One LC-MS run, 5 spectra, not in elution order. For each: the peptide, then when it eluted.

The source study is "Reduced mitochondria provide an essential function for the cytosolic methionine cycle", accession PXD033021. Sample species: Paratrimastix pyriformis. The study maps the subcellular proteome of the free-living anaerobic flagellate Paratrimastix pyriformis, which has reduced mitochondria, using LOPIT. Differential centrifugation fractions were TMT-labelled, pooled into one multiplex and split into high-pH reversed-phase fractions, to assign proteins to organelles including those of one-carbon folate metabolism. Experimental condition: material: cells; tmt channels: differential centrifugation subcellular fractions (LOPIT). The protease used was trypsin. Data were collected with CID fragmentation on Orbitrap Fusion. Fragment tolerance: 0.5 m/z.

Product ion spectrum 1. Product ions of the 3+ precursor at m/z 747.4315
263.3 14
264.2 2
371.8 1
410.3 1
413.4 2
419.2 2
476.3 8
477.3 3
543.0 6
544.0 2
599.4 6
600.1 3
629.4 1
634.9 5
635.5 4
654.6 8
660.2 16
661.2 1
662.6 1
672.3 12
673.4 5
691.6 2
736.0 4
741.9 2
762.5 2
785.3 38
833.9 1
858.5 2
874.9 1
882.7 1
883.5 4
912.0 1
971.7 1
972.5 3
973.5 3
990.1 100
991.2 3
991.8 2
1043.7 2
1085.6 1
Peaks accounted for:
- 263.3: y2 +PF
- 419.2: y3 +R
- 476.3: y4 +G
- 672.3: y6 +PV
- 858.5: y7 +W
- 972.5: y8 +N
- 1043.7: y9 +A
- 629.4: b5
- 543.0: b9^2
- 599.4: b10^2 +L
- 785.3: b13^2 +ANW
- 883.5: b15^2 +PV
- 990.1: b17^2 +GR
- 477.3: y4 isotope
- 673.4: y6 isotope
Best match: [TMT6plex]-LAGSALTQLLANWPVGRPF
Confidence in the match: 99%
Eluted at 179.0 min

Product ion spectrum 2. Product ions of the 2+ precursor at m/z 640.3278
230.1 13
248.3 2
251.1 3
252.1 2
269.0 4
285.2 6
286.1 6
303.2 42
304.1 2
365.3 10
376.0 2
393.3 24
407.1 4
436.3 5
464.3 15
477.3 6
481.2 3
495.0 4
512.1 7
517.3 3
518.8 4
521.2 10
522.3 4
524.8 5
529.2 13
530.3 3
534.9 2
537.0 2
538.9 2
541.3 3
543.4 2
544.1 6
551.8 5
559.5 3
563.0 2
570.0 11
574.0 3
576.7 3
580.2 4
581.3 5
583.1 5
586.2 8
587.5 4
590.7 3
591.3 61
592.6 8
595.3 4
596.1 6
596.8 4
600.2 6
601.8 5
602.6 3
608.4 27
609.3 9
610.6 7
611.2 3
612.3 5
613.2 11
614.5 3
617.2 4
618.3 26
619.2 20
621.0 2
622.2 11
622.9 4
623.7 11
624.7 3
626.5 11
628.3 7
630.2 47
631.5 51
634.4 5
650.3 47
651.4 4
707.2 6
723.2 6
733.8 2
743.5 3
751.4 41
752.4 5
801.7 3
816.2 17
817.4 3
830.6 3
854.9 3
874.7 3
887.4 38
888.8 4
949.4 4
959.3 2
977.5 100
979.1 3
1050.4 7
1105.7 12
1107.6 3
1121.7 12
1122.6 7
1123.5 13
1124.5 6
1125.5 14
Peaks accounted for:
- 303.2: y2 +QR
- 529.2: y4 +PE
- 630.2: y5 +T
- 816.2: y7 +GE
- 887.4: y8 +A
- 393.3: b1 +[TMT6plex]-Y
- 464.3: b2 +A
- 521.2: b3 +G
- 650.3: b4 +E
- 751.4: b5 +T
- 977.5: b7 +PE
- 1105.7: b8 +Q
- 285.2: y2-H2O
- 286.1: y2-NH3
- 613.2: y5-NH3
- 830.6: b6-H2O
- 365.3: a1
- 436.3: a2
- 631.5: prec-H2O^2
- 522.3: b3 isotope
- 530.3: y4 isotope
- 651.4: b4 isotope
- 752.4: b5 isotope
Best match: [TMT6plex]-YAGETPEQR
Confidence in the match: 99%
Eluted at 43.0 min

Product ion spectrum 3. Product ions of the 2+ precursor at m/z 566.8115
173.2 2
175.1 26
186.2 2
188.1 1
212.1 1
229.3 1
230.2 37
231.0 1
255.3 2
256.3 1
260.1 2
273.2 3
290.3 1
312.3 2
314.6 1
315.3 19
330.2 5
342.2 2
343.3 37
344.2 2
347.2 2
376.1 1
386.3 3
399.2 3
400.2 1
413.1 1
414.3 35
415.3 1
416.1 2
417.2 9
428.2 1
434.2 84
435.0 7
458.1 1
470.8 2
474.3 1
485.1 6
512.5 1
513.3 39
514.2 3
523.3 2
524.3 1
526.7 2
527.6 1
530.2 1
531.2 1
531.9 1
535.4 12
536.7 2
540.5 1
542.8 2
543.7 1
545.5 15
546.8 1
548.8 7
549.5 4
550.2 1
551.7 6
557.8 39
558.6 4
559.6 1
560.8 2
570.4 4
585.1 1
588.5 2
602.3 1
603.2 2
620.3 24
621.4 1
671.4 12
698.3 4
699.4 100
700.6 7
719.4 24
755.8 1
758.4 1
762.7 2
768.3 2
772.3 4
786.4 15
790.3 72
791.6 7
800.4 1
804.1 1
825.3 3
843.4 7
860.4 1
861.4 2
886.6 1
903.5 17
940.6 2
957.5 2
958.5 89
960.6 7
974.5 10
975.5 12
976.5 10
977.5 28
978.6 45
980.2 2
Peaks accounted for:
- 175.1: y1 +R
- 434.2: y4 +SGD
- 620.3: y6 +GE
- 719.4: y7 +V
- 790.3: y8 +A
- 343.3: b1 +[TMT6plex]-I
- 414.3: b2 +A
- 513.3: b3 +V
- 570.4: b4 +G
- 699.4: b5 +E
- 786.4: b6 +S
- 843.4: b7 +G
- 958.5: b8 +D
- 330.2: y3-NH3
- 416.1: y4-H2O
- 417.2: y4-NH3
- 772.3: y8-H2O
- 940.6: b8-H2O
- 315.3: a1
- 386.3: a2
- 671.4: a5
- 557.8: prec-H2O^2
- 415.3: b2 isotope
- 435.0: y4 isotope
- 514.2: b3 isotope
- 621.4: y6 isotope
- 700.6: b5 isotope
Best match: [TMT6plex]-IAVGESGDR
Confidence in the match: 99%
Eluted at 53.8 min

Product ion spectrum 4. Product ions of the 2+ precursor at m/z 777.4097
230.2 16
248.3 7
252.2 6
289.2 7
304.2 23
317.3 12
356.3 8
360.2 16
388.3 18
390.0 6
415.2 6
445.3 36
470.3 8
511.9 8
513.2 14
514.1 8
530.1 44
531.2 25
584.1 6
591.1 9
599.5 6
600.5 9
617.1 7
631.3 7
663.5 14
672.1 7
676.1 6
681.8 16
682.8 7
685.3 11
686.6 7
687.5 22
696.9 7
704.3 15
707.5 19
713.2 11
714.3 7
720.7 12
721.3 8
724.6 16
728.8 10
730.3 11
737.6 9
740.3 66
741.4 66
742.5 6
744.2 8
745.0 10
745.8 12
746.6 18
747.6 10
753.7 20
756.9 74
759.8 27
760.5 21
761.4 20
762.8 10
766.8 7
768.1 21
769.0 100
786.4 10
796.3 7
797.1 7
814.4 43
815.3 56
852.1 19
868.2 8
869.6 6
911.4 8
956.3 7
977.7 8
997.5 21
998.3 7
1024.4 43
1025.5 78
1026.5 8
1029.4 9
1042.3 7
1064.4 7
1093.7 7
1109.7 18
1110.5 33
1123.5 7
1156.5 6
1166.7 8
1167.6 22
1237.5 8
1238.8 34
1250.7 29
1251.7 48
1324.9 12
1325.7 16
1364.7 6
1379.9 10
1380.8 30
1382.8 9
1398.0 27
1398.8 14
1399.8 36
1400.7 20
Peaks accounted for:
- 304.2: y2 +ER
- 530.1: y4 +PE
- 740.3: y6 +PL
- 868.2: y7 +Q
- 1109.7: y10 +PGS
- 1166.7: y11 +G
- 1237.5: y12 +A
- 317.3: b1 +[TMT6plex]-S
- 388.3: b2 +A
- 445.3: b3 +G
- 814.4: b7
- 911.4: b8 +P
- 1024.4: b9 +L
- 1250.7: b11 +PE
- 415.2: y3-H2O
- 513.2: y4-NH3
- 796.3: b7-H2O
- 289.2: a1
- 360.2: a2
Best match: [TMT6plex]-SAGPGSQPLPEER
Confidence in the match: 99%
Eluted at 56.0 min

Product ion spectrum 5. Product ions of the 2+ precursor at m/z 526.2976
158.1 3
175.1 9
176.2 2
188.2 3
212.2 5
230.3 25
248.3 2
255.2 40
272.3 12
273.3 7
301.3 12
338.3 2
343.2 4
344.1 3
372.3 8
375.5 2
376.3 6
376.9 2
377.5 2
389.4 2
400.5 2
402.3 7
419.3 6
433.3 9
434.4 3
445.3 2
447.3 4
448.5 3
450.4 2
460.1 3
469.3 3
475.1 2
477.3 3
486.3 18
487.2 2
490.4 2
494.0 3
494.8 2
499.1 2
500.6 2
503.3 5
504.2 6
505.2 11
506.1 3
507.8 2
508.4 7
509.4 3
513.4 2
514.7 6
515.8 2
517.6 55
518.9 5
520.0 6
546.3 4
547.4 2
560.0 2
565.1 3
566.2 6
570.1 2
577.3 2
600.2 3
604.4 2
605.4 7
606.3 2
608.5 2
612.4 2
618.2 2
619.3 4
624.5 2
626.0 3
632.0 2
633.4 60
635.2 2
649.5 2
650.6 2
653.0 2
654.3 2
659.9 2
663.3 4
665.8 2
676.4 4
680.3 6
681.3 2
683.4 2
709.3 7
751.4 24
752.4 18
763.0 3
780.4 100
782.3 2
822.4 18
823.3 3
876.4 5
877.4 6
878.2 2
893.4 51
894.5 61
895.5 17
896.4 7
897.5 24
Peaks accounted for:
- 175.1: y1 +R
- 272.3: y2 +P
- 419.3: y3 +F
- 751.4: y6 +ANF
- 301.3: b1 +[TMT6plex]-A
- 372.3: b2 +A
- 486.3: b3 +N
- 633.4: b4 +F
- 780.4: b5 +F
- 158.1: y1-NH3
- 402.3: y3-NH3
- 663.3: y5-NH3
- 469.3: b3-NH3
- 517.6: prec-H2O^2
- 487.2: b3 isotope
Best match: [TMT6plex]-AANFFPR
Confidence in the match: 99%
Eluted at 81.0 min